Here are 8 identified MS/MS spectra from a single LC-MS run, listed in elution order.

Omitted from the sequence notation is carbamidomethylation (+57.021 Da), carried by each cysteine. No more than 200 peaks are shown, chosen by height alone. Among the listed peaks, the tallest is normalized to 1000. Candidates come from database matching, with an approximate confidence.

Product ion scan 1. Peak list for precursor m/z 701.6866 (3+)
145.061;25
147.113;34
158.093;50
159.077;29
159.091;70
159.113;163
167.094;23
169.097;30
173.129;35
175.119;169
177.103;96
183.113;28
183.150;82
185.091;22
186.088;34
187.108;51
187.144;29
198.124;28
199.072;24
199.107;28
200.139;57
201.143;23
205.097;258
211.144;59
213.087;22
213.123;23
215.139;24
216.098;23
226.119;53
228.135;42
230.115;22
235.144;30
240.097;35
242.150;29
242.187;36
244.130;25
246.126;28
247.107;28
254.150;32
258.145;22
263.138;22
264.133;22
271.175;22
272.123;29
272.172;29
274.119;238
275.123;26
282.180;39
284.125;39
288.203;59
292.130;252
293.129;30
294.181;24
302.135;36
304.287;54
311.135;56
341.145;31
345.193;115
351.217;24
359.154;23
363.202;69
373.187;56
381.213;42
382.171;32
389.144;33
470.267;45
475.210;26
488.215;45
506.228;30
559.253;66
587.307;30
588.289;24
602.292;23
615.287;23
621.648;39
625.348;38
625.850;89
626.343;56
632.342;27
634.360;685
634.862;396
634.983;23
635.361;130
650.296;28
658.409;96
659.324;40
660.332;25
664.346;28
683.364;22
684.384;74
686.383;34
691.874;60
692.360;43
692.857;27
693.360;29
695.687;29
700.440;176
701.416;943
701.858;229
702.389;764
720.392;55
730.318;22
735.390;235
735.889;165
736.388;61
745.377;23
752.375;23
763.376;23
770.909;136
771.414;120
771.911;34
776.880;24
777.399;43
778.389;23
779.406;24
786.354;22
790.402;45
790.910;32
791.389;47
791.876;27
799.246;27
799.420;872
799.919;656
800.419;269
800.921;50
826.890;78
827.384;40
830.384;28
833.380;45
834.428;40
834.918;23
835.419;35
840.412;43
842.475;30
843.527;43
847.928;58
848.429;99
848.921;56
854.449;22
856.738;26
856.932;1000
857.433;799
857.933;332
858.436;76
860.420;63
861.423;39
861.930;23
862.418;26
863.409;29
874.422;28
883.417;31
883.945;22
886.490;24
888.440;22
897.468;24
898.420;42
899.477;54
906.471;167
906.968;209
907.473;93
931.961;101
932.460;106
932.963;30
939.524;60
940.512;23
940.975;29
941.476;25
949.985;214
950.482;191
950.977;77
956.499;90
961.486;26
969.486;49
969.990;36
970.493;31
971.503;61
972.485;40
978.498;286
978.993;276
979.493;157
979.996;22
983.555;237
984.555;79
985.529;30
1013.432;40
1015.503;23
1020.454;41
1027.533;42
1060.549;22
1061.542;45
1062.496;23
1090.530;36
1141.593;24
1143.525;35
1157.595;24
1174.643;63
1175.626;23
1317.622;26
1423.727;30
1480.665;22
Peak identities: 175.12 y1 +R, 288.20 y2 +I, 983.56 y9, 634.36 y11++ +QR, 691.87 y12++ +D, 735.39 y13++ +S, 770.91 y14++ +A, 799.42 y15++ +G, 856.93 y16++ +D, 906.47 y17++ +V, 949.99 y18++ +S, 978.50 y19++ +G, 205.10 b2 +FG, 292.13 b3 +S, 506.23 b5 +VD, 158.09 y1-NH3, 271.18 y2-NH3, 625.85 y11-NH3++, 683.36 y12-NH3++, 847.93 y16-H2O++, 897.47 y17-H2O++, 940.98 y18-H2O++, 969.49 y19-H2O++, 274.12 b3-H2O, 373.19 b4-H2O, 488.22 b5-H2O, 177.10 a2, 264.13 a3, 695.69 prec-H2O+++, 145.06 internal-GS, 159.08 internal-AS, 159.11 internal-SV-CO, 169.10 internal-SV-H2O, 187.11 internal-SV, 187.14 internal-TL-CO, 199.11 internal-PT, 215.14 internal-TL, 216.10 internal-GAS, 226.12 internal-GSV-H2O, 244.13 internal-GSV, 272.12 internal-VDG, 284.13 internal-PGE, 302.14 internal-SVD, 359.15 internal-GSVD, 275.12 b3-H2O isotope, 634.86 y11++ isotope, 635.36 y11++ 2nd isotope, 735.89 y13++ isotope, 736.39 y13++ 2nd isotope, 771.41 y14++ isotope, 771.91 y14++ 2nd isotope, 799.92 y15++ isotope, 800.42 y15++ 2nd isotope, 800.92 y15++ 3rd isotope, 848.43 y16-H2O++ isotope, 857.43 y16++ isotope, 857.93 y16++ 2nd isotope, 858.44 y16++ 3rd isotope, 906.97 y17++ isotope, 907.47 y17++ 2nd isotope, 941.48 y18-H2O++ isotope, 950.48 y18++ isotope, 950.98 y18++ 2nd isotope, 969.99 y19-H2O++ isotope, 970.49 y19-H2O++ 2nd isotope, 978.99 y19++ isotope, 979.49 y19++ 2nd isotope, 980.00 y19++ 3rd isotope, 984.56 y9 isotope
Peptide: FGSVDGASDQRPGEPTLTIR
Certainty: very high
Next best: -
Modifications: none
Source protein: Putative ubiquitin conjugating enzyme E2 (TGGT1_216130, A0A125YWQ1)
Organism: Toxoplasma gondii
Likely interfering peptide: LKPLATYCSVHNPEISFK [z=3] - 147.11 y1, 242.19 b2, 294.18 y2, 381.21 y3, 720.39 y6, 1157.60 y10, 1317.62 y11

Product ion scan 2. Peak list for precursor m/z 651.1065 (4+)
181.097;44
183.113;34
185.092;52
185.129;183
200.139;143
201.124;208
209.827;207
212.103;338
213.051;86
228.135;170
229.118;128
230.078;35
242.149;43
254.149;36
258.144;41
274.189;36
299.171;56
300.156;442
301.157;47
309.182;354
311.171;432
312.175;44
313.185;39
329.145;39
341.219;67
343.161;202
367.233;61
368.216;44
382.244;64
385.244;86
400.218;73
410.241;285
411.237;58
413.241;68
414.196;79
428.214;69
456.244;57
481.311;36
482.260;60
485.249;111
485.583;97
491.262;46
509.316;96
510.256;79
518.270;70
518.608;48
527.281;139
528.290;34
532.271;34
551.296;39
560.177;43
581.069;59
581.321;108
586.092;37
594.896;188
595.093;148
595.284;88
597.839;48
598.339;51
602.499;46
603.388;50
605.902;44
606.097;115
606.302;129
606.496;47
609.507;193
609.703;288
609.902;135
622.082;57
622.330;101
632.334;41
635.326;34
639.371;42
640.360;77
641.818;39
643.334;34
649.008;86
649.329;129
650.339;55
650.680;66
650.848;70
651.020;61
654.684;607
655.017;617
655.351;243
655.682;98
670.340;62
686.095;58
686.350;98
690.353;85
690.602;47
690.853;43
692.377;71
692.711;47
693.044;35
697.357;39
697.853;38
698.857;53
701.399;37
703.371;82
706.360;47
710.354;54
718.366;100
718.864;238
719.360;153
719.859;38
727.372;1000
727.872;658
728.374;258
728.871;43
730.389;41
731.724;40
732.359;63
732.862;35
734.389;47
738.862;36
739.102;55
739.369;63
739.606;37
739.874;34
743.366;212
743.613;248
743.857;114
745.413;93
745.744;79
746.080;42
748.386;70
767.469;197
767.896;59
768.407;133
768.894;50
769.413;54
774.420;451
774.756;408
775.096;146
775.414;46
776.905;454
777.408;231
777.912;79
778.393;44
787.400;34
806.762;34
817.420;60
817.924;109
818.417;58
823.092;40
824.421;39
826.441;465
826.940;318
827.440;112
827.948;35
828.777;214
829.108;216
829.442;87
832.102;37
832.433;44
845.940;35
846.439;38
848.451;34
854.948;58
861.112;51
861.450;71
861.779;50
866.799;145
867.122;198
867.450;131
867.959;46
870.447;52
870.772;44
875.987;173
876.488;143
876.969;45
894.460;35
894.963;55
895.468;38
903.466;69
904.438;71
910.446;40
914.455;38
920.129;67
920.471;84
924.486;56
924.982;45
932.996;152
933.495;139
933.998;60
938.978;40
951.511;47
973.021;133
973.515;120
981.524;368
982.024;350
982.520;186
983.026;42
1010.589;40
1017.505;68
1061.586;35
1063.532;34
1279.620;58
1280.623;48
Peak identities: 635.33 y11++, 727.37 y13++ +PS, 485.25 y13+++, 776.91 y14++ +V, 518.27 y14+++, 826.44 y15++ +V, 551.30 y15+++, 933.00 y17++ +NV, 622.33 y17+++, 981.52 y18++ +P, 654.68 y18+++, 692.38 y19+++ +L, 730.39 y20+++ +N, 185.13 b2 +AL, 300.16 b3 +D, 413.24 b4 +I, 527.28 b5 +N, 640.36 b6 +L, 670.34 y5-NH3, 718.37 y13-H2O++, 718.86 y13-NH3++, 767.90 y14-H2O++, 817.92 y15-NH3++, 924.49 y17-NH3++, 973.02 y18-NH3++, 510.26 b5-NH3, 385.24 a4, 311.17 internal-PNV, 313.19 internal-NVV, 341.22 internal-INL, 343.16 internal-DIN, 410.24 internal-PNVV, 456.24 internal-LDIN, 301.16 b3 isotope, 312.18 internal-PNV isotope, 485.58 y13+++ isotope, 518.61 y14+++ isotope, 655.02 y18+++ isotope, 655.35 y18+++ 2nd isotope, 655.68 y18+++ 3rd isotope, 692.71 y19+++ isotope, 693.04 y19+++ 2nd isotope, 719.36 y13-NH3++ isotope, 719.86 y13-NH3++ 2nd isotope, 727.87 y13++ isotope, 728.37 y13++ 2nd isotope, 728.87 y13++ 3rd isotope, 777.41 y14++ isotope, 777.91 y14++ 2nd isotope, 826.94 y15++ isotope, 827.44 y15++ 2nd isotope, 827.95 y15++ 3rd isotope, 924.98 y17-NH3++ isotope, 933.50 y17++ isotope, 934.00 y17++ 2nd isotope, 973.52 y18-NH3++ isotope, 982.02 y18++ isotope, 982.52 y18++ 2nd isotope, 983.03 y18++ 3rd isotope
Peptide: ALDINLPNVVVPSAGRPSNNQNRR
Certainty: high
Next best: -
Modifications: none
Source protein: Ribosomal protein RPS17 (TGGT1_207840, A0A125YWE7)
Organism: Toxoplasma gondii

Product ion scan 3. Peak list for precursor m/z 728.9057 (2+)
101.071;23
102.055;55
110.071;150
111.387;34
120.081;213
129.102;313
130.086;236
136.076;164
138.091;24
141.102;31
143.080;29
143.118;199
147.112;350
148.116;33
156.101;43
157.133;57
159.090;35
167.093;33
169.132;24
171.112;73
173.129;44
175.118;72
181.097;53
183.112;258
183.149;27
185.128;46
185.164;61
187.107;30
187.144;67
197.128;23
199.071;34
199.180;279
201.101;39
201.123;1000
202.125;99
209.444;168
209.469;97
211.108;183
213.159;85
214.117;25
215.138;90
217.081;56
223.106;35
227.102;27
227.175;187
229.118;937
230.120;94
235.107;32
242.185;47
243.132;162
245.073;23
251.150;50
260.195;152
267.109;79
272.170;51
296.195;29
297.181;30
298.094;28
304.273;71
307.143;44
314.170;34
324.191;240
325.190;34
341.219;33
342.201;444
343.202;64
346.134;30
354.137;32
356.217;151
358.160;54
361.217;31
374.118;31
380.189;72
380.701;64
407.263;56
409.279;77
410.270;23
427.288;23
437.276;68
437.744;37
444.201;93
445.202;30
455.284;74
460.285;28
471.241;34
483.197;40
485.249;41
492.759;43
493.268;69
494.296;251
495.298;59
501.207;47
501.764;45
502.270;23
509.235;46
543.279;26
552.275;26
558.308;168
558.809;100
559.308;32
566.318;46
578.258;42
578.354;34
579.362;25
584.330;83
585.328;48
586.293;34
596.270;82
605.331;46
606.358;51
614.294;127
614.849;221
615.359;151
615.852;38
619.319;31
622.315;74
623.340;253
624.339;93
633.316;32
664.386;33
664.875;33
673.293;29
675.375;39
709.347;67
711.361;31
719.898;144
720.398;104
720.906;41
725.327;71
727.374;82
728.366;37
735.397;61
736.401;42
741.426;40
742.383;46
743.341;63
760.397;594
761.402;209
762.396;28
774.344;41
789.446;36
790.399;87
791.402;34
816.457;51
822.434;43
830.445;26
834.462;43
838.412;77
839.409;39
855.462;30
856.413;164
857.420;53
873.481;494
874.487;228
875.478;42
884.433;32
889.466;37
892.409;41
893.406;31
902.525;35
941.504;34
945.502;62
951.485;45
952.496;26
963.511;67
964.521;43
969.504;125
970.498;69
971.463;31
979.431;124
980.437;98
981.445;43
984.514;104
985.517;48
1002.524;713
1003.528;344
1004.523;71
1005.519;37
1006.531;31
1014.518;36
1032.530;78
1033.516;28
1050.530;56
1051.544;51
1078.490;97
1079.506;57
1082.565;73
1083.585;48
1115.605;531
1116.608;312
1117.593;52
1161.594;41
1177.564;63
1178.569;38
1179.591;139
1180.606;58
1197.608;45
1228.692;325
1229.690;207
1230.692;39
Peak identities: 147.11 y1 +K, 260.20 y2 +L, 407.26 y3 +F, 494.30 y4 +S, 623.34 y5 +E, 760.40 y6 +H, 380.70 y6++, 873.48 y7 +L, 1002.52 y8 +E, 501.76 y8++, 1115.61 y9 +L, 558.31 y9++, 1228.69 y10 +L, 614.85 y10++, 664.39 y11++ +V, 229.12 b2 +EV, 342.20 b3 +L, 455.28 b4 +L, 584.33 b5 +E, 834.46 b7 +LH, 963.51 b8 +E, 1197.61 b10 +SF, 129.10 y1-H2O, 130.09 y1-NH3, 242.19 y2-H2O, 605.33 y5-H2O, 742.38 y6-H2O, 855.46 y7-H2O, 984.51 y8-H2O, 492.76 y8-H2O++, 211.11 b2-H2O, 324.19 b3-H2O, 437.28 b4-H2O, 566.32 b5-H2O, 816.46 b7-H2O, 945.50 b8-H2O, 1032.53 b9-H2O, 1179.59 b10-H2O, 102.06 a1, 201.12 a2, 427.29 a4, 719.90 prec-H2O++, 185.16 internal-VL-CO, 199.07 internal-ES-H2O, 199.18 internal-LL-CO, 213.16 internal-VL, 215.14 internal-LE-CO, 217.08 internal-ES, 227.18 internal-LL, 235.11 internal-SF, 243.13 internal-LE, 251.15 internal-LH, 267.11 internal-HE, 354.14 internal-HES, 356.22 internal-LLE, 380.19 internal-ELH, 501.21 internal-HESF, 509.24 internal-ELHE, 110.07 imm(H), 120.08 imm(F), 148.12 y1 isotope, 202.13 a2 isotope, 230.12 b2 isotope, 343.20 b3 isotope, 495.30 y4 isotope, 502.27 y8++ isotope, 558.81 y9++ isotope, 559.31 y9++ 2nd isotope, 624.34 y5 isotope, 720.40 prec-H2O++ isotope, 720.91 prec-H2O++ 2nd isotope, 761.40 y6 isotope, 874.49 y7 isotope, 964.52 b8 isotope, 985.52 y8-H2O isotope, 1003.53 y8 isotope, 1004.52 y8 2nd isotope, 1005.52 y8 3rd isotope, 1116.61 y9 isotope, 1229.69 y10 isotope, 1230.69 y10 2nd isotope
Peptide: EVLLELHESFLK
Certainty: very high
Next best: -
Modifications: none
Source protein: Hexokinase (HXK, Q969A8)
Organism: Toxoplasma gondii
Likely interfering peptide: GIISYTDEEVVSSDFVHCK [z=3] - 171.11 b2, 307.14 y2, 444.20 y3, 979.43 y8, 1078.49 y9, 1177.56 y10

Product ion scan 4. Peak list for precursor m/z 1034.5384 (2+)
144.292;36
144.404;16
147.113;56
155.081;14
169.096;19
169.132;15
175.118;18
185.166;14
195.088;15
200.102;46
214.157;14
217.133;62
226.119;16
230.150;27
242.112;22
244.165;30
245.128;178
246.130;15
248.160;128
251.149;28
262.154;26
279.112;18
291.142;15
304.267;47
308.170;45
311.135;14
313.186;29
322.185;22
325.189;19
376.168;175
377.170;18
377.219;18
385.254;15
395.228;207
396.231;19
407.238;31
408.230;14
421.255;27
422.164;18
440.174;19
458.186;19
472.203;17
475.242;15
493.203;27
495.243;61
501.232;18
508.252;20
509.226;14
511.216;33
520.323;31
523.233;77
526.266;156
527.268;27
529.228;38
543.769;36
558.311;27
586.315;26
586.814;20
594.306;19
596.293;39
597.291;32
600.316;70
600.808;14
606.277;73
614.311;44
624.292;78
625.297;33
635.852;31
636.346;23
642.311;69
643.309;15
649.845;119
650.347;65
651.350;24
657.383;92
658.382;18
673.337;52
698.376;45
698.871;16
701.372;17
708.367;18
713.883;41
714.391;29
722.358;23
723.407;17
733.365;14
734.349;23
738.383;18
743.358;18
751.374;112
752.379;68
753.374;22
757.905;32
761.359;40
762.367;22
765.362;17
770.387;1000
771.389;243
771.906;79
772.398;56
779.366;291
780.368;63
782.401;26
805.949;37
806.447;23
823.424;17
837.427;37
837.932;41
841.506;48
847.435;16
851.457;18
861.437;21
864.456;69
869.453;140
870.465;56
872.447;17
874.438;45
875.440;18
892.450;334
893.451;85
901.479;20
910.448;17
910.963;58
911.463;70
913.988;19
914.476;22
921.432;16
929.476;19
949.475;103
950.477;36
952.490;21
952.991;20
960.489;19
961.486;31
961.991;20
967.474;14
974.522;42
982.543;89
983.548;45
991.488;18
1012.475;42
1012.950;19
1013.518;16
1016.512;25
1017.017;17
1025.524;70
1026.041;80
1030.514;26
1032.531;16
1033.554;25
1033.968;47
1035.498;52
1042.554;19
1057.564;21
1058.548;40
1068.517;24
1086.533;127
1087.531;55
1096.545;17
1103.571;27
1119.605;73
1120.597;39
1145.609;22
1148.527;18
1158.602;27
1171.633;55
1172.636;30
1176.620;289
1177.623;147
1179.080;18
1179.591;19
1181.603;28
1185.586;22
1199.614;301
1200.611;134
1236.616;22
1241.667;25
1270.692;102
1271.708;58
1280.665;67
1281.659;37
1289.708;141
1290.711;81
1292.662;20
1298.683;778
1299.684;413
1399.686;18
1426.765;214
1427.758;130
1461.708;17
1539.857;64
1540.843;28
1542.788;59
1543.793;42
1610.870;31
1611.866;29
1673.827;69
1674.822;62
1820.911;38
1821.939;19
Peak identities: 147.11 y1 +K, 248.16 y2 +T, 395.23 y3 +F, 526.27 y4 +M, 673.34 y5 +F, 770.39 y6 +P, 869.45 y7 +V, 982.54 y8 +L, 1119.61 y9 +H, 1176.62 y10 +G, 1289.71 y11 +I, 1426.77 y12 +H, 713.88 y12++, 1539.86 y13 +L, 1610.87 y14 +A, 805.95 y14++, 913.99 y16++ +SE, 155.08 b2 +GP, 242.11 b3 +S, 458.19 b5 +SE, 529.23 b6 +A, 642.31 b7 +L, 779.37 b8 +H, 892.45 b9 +I, 949.48 b10 +G, 475.24 b10++, 1086.53 b11 +H, 543.77 b11++, 1199.61 b12 +L, 600.32 b12++, 1298.68 b13 +V, 649.85 b13++, 698.38 b14++ +P, 1542.79 b15 +F, 771.91 b15++, 1673.83 b16 +M, 837.43 b16++, 1820.91 b17 +F, 910.96 b17++, 961.49 b18++ +T, 230.15 y2-H2O, 377.22 y3-H2O, 508.25 y4-H2O, 851.46 y7-H2O, 1158.60 y10-H2O, 311.14 b4-H2O, 440.17 b5-H2O, 511.22 b6-H2O, 624.29 b7-H2O, 761.36 b8-H2O, 874.44 b9-H2O, 1068.52 b11-H2O, 1181.60 b12-H2O, 1280.67 b13-H2O, 952.49 b18-H2O++, 501.23 a6, 614.31 a7, 751.37 a8, 864.46 a9, 1270.69 a13, 1025.52 prec-H2O++, 195.09 internal-GH, 217.13 internal-PF-CO, 245.13 internal-PF, 251.15 internal-LH, 308.17 internal-HIG, 322.19 internal-ALH, 376.17 internal-PFM, 407.24 internal-GHLV, 421.26 internal-LHIG, 472.20 internal-PSSEA, 523.23 internal-PFMF, 246.13 internal-PF isotope, 377.17 internal-PFM isotope, 396.23 y3 isotope, 527.27 y4 isotope, 625.30 b7-H2O isotope, 643.31 b7 isotope, 650.35 b13++ isotope, 698.87 b14++ isotope, 714.39 y12++ isotope, 752.38 a8 isotope, 762.37 b8-H2O isotope, 771.39 y6 isotope, 772.40 y6 2nd isotope, 780.37 b8 isotope, 806.45 y14++ isotope, 837.93 b16++ isotope, 875.44 b9-H2O isotope, 893.45 b9 isotope, 911.46 b17++ isotope, 950.48 b10 isotope, 952.99 b18-H2O++ isotope, 961.99 b18++ isotope, 983.55 y8 isotope, 1087.53 b11 isotope, 1177.62 y10 isotope, 1200.61 b12 isotope, 1281.66 b13-H2O isotope, 1290.71 y11 isotope, 1299.68 b13 isotope, 1427.76 y12 isotope, 1543.79 b15 isotope, 1611.87 y14 isotope, 1674.82 b16 isotope
Peptide: GPSSEALHIGHLVPFMFTK
Certainty: very high
Next best: -
Modifications: none
Source protein: Tryptophan--tRNA ligase, cytoplasmic (TGGT1_288360, A0A125YPX8)
Organism: Toxoplasma gondii

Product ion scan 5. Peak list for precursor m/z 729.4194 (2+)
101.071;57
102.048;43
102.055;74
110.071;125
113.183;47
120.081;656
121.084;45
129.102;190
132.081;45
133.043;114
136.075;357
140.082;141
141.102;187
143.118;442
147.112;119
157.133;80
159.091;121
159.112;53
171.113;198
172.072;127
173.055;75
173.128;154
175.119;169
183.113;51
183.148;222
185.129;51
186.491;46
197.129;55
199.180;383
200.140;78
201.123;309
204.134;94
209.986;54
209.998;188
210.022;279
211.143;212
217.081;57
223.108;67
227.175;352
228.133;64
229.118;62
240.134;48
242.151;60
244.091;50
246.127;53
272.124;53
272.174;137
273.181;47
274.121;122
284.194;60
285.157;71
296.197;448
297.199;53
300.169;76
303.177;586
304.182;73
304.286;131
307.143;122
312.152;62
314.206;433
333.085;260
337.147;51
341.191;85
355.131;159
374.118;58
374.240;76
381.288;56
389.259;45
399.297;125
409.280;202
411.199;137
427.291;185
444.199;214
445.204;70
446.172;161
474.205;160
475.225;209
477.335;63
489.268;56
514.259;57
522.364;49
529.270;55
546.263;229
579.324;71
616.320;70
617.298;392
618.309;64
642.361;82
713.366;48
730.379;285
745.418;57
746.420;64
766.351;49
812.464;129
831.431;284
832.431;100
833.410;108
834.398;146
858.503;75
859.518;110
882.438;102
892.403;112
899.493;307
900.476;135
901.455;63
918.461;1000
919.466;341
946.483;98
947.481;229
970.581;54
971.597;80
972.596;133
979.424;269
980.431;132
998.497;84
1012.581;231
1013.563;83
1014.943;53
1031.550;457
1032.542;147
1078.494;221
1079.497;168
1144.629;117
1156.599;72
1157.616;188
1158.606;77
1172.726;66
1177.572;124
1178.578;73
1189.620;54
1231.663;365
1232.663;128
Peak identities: 175.12 y1 +R, 303.18 y2 +Q, 475.23 y4 +GD, 546.26 y5 +A, 617.30 y6 +A, 831.43 y8 +TL, 918.46 y9 +S, 1031.55 y10 +L, 1144.63 y11 +L, 1231.66 y12 +S, 227.18 b2 +IL, 314.21 b3 +S, 427.29 b4 +L, 296.20 b3-H2O, 409.28 b4-H2O, 522.36 b5-H2O, 199.18 a2, 399.30 a4, 244.09 internal-AGD, 101.07 imm(Q), 297.20 b3-H2O isotope, 304.18 y2 isotope, 832.43 y8 isotope, 919.47 y9 isotope, 1232.66 y12 isotope
Peptide: ILSLLSTLAAGDQR
Certainty: very high
Next best: -
Modifications: none
Source protein: Adapter-related protein (TGGT1_244290, S7UFM1)
Organism: Toxoplasma gondii
Likely interfering peptide: GIISYTDEEVVSSDFVHCK [z=3] - 147.11 y1, 171.11 b2, 284.19 b3, 307.14 y2, 444.20 y3, 979.42 y8, 1078.49 y9, 1177.57 y10

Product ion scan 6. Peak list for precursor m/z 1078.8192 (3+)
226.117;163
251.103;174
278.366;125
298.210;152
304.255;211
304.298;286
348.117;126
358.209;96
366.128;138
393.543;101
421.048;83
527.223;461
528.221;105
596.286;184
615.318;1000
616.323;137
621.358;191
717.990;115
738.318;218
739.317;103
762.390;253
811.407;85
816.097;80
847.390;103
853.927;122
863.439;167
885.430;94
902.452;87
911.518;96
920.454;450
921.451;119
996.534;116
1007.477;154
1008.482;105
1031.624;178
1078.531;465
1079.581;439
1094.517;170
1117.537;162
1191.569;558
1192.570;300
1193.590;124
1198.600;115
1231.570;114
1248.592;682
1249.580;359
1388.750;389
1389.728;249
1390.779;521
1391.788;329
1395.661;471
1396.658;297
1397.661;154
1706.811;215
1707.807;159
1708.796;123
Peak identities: 615.32 y5, 762.39 y6 +F, 863.44 y7 +T, 920.45 y8 +G, 1007.48 y9 +S, 1094.52 y10 +S, 1191.57 y11 +P, 596.29 y11++, 1248.59 y12 +G, 1395.66 y13 +F, 853.93 y16++ +PTL, 366.13 b3 +DYS, 902.45 y8-H2O, 1231.57 y12-NH3, 348.12 b3-H2O, 251.10 a2, 226.12 internal-PQ, 527.22 internal-PGAWD, 616.32 y5 isotope, 921.45 y8 isotope, 1008.48 y9 isotope, 1192.57 y11 isotope, 1396.66 y13 isotope, 1397.66 y13 2nd isotope
Peptide: DYSYFDPNPGAWDPTLFGPSSGTFPQNTR
Certainty: high
Next best: -
Modifications: none
Source protein: Rhoptry neck protein RON8 (TGGT1_306060, A0A125YNG1)
Organism: Toxoplasma gondii

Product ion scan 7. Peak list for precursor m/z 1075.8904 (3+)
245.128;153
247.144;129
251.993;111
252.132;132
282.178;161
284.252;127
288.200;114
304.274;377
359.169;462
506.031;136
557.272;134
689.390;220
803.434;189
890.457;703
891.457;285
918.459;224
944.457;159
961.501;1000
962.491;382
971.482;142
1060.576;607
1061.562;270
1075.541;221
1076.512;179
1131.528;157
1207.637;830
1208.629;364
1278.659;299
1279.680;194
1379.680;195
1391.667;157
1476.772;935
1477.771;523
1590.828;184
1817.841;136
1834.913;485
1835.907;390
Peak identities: 288.20 y2 +LR, 689.39 y6, 803.43 y7 +N, 890.46 y8 +S, 961.50 y9 +A, 1060.58 y10 +V, 1207.64 y11 +F, 1476.77 y14 +PTA, 1590.83 y15 +N, 1834.91 y17 +PF, 247.14 b2 +VF, 918.46 b9, 1278.66 b13, 944.46 y9-NH3, 971.48 b10-H2O, 245.13 internal-PF, 282.18 internal-PAL, 359.17 internal-PFN, 557.27 internal-PFNPT, 891.46 y8 isotope, 1477.77 y14 isotope, 1835.91 y17 isotope
Peptide: VFTDSSPALAAAFLPFNPTAFVASNSNSILR
Certainty: high
Next best: -
Modifications: none
Source protein: Myosin F (TGGT1_278870, S7UZI5)
Organism: Toxoplasma gondii

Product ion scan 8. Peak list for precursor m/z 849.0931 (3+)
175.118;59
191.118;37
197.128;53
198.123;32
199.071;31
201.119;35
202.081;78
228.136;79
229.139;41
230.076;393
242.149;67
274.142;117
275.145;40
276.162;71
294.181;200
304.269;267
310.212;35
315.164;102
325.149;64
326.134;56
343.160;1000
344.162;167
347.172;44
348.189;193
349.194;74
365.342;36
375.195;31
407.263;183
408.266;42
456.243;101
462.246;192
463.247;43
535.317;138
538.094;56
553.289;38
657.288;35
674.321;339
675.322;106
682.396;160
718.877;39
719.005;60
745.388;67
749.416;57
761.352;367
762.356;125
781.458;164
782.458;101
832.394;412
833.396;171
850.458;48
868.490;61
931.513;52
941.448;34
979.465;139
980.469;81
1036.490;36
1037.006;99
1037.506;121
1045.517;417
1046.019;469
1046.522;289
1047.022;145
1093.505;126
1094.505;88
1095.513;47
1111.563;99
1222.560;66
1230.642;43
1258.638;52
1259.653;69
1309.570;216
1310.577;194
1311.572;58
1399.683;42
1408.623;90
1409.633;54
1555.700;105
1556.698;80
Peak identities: 175.12 y1 +R, 276.16 y2 +T, 462.25 y3 +W, 674.32 y5 +PD, 761.35 y6 +S, 832.39 y7 +A, 979.47 y8 +F, 1093.51 y9 +N, 1222.56 y10 +E, 1309.57 y11 +S, 1408.62 y12 +V, 1555.70 y13 +F, 1045.52 y18++, 230.08 b2 +ND, 343.16 b3 +I, 456.24 b4 +L, 553.29 b5 +P, 749.42 b7 +PV, 657.29 y5-NH3, 1036.49 y18-H2O++, 1037.01 y18-NH3++, 325.15 b3-H2O, 326.13 b3-NH3, 202.08 a2, 315.16 a3, 197.13 internal-PV, 242.15 internal-IQ, 294.18 internal-PPV, 310.21 internal-PVI, 407.26 internal-LPPV, 344.16 b3 isotope, 408.27 internal-LPPV isotope, 463.25 y3 isotope, 675.32 y5 isotope, 762.36 y6 isotope, 833.40 y7 isotope, 980.47 y8 isotope, 1037.51 y18-NH3++ isotope, 1046.02 y18++ isotope, 1046.52 y18++ 2nd isotope, 1047.02 y18++ 3rd isotope, 1094.51 y9 isotope, 1095.51 y9 2nd isotope, 1310.58 y11 isotope, 1311.57 y11 2nd isotope, 1409.63 y12 isotope, 1556.70 y13 isotope
Peptide: NDILPPVIQFVSENFASPDWTR
Certainty: very high
Next best: -
Modifications: none
Source protein: HEAT repeat-containing protein (TGGT1_295040, A0A125YVL7)
Organism: Toxoplasma gondii

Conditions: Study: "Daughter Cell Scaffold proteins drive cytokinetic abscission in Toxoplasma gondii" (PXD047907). Sample origin: Toxoplasma gondii GT1. Tachyzoite lysates immunoprecipitated with anti-HA (Protein A beads); inputs urea/trypsin digested, IPs digested with iST kit (Trypsin/LysC); nanoLC C18 90 min gradient on Q Exactive HF, DDA top20 HCD. Conditions of this sample: material: tachyzoites. The protease used was trypsin.